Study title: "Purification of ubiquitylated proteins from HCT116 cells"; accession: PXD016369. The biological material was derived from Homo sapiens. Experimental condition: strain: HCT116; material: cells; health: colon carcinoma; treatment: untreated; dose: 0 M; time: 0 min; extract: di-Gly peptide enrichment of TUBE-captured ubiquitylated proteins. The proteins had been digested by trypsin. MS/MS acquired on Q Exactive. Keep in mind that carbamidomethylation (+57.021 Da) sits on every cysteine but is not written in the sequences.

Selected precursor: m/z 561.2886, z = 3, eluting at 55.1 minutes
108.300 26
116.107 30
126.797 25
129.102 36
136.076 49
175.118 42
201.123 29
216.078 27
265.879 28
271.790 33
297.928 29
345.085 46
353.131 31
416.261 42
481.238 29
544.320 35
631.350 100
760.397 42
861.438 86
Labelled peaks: 175.118 is y1 +R, 416.261 is y3 +QI, 544.320 is y4 +Q, 631.350 is y5 +S, 760.397 is y6 +E, 861.438 is y7 +T, 201.123 is b2 +IS, 136.076 is immonium Y
Ranking:
* ISK[GG]YSQTESQQIR: confident
Theoretical neutral mass: 1680.8431 Da
Precursor error: +0.5 ppm
Cleavages seen: 7 of 12
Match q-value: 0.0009
Protein's organism: Homo sapiens
Observed mass: 1680.844 Da
Order not fixed by the main ion series: I1-S2, K3-Q6, Q11-I12